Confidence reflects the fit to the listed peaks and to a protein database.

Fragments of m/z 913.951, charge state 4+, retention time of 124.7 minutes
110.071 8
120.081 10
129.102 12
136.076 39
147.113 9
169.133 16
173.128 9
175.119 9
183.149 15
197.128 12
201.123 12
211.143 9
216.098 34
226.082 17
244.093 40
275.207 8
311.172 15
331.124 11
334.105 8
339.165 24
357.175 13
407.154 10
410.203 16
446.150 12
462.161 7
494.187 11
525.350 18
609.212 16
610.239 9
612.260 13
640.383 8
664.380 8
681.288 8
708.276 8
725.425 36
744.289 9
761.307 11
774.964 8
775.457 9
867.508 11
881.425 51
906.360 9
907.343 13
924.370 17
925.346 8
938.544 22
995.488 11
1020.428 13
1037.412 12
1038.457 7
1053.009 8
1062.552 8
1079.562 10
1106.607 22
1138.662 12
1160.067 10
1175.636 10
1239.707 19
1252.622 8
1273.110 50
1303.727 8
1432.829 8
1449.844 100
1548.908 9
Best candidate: ENLASDMYLISQMDSDQYVPITTVANLDHIKK
Match confidence: 90%
Next best: none close
Modified residues: none | Formula: C159H254N40O54S2 | Backbone bonds with an ion: 14 of 31 | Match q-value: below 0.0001 | Source protein: La-related protein 4B (Larp4b, Q6A0A2) | Taxon: Mus musculus | Precursor neutral mass: 3651.775 Da | Residues whose order the peaks leave open: E1-N2, A4-M7, L9-Y18, P20-I21, T23-V24, N26-L27, H29-I30
Matched peaks: 110.071 imm H | 129.102 y1-H2O | 136.076 imm Y | 147.113 y1 | 169.133 VP-CO internal | 173.128 IS-CO internal | 183.149 PI-CO internal | 197.128 VP internal | 201.123 IS internal | 211.143 PI internal | 216.098 a2 | 226.082 b2-H2O | 244.093 b2 | 275.207 y2 | 331.124 SDQ internal | 334.105 SDM internal | 339.165 b3-H2O | 357.175 b3 | 407.154 DQY internal | 410.203 b4-H2O | 446.150 DSDQ internal | 494.187 SDQY internal | 525.350 y4 | 612.260 b6-H2O | 640.383 y5 | 725.425 y13++ | 744.289 b7-NH3 | 761.307 b7 | 774.964 y14++ | 867.508 y7 | 906.360 b8-H2O | 907.343 b8-NH3 | 924.370 b8 | 938.544 y8 | 1020.428 b9-NH3 | 1138.662 y10 | 1239.707 y11 | 1432.829 y13-NH3 | 1449.844 y13 | 1548.908 y14

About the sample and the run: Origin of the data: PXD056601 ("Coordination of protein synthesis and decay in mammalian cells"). Sample source (organism): Mus musculus. Enzyme used for proteolysis: trypsin. The mass spectrometer used was Orbitrap Exploris 480, with HCD as the fragmentation method.